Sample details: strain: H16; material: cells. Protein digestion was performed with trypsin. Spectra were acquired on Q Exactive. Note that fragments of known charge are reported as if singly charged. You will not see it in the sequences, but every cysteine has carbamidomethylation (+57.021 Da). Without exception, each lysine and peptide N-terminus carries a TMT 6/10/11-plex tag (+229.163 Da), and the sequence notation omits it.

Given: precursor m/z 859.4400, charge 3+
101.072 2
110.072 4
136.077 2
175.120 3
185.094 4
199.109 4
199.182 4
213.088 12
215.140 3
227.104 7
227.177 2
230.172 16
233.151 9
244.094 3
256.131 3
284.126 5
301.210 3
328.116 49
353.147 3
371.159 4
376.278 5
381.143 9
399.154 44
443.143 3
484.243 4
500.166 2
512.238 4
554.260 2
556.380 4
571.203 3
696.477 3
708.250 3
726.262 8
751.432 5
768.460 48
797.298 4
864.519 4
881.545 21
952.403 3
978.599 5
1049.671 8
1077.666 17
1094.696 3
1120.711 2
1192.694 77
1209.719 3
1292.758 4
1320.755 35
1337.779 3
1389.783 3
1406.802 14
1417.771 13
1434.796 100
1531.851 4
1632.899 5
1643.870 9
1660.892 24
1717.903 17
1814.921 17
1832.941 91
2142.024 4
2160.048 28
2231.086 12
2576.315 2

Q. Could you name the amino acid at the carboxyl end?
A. That is threonine (T).

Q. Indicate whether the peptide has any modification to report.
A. Nope.

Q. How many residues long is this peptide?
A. It contains 22 residues.

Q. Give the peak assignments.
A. y2 = 233.151, b3 = 556.380, b5 = 768.460, b6 = 881.545, b7 = 978.599, b8 = 1077.666, b9 = 1192.694, b10 = 1320.755, b11 = 1434.796, b12 = 1531.851, b13 = 1660.892, b14 = 1717.903, b15 = 1832.941, b18 = 2160.048, b19 = 2231.086, y2-H2O = 215.140, b5-NH3 = 751.432, b6-NH3 = 864.519, b11-NH3 = 1417.771, b13-NH3 = 1643.870, b15-H2O = 1814.921, b18-H2O = 2142.024, a8 = 1049.671, a10 = 1292.758, a11 = 1406.802, a13 = 1632.899, precursor = 2576.315, int(PD-CO) = 185.094, int(PE-CO) = 199.109, int(LI-CO) = 199.182, int(PD) = 213.088, int(PE) = 227.104, int(LI) = 227.177, int(DQ) = 244.094, int(PEG) = 284.126, int(DPD) = 328.116, int(PEGD) = 399.154, int(DPDD) = 443.143, int(PDDAL) = 512.238, int(PVDQN) = 554.260, imm(Q) = 101.072, whole tag = 230.172

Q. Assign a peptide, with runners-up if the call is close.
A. GIRPDIPVDQNPEGDPDDALIT - 0.99

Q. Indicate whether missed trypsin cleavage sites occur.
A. The peptide contains none.